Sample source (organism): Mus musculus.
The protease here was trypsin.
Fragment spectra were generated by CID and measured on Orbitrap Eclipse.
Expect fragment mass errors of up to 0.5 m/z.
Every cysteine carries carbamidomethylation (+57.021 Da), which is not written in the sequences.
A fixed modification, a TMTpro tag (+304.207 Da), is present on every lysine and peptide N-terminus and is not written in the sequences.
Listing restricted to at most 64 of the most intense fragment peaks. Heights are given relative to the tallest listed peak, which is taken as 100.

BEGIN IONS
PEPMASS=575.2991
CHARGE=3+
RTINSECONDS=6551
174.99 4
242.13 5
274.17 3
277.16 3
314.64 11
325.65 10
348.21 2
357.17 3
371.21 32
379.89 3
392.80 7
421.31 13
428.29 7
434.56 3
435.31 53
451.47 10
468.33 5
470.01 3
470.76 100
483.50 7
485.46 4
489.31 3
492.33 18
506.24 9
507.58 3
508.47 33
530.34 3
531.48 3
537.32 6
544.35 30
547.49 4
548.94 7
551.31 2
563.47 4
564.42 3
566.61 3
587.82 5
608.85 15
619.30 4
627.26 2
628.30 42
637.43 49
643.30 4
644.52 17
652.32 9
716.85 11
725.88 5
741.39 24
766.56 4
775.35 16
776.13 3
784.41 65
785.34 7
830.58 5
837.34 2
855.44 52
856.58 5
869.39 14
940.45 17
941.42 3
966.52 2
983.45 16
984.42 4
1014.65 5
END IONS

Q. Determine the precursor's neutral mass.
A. It comes to 1722.875 Da, via (m/z − 1.00728) × 3.

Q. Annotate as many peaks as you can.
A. y2 (274.17), y3 (421.31), y4 (508.47), y5 (637.43), y6 (784.41), y6++ (392.80), y7 (855.44), y7++ (428.29), y8 (983.45), y8++ (492.33), y9++ (548.94), b1 (468.33), b2 (628.30), b2++ (314.64), b3 (741.39), b3++ (371.21), b4 (869.39), b5 (940.45), b5++ (470.76), b6++ (544.35), b7++ (608.85), b8++ (652.32), b9++ (725.88), b10++ (775.35), y8-NH3 (966.52), b9-H2O++ (716.85), y6 M+1 (785.34), y7 M+1 (856.58), b5 M+1 (941.42), y8 M+1 (984.42)

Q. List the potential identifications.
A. YCIQAFESFVR
Conf.: very high

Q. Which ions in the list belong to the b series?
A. b1, b2, b3, b4, b5, b6, b7, b8, b9 and b10.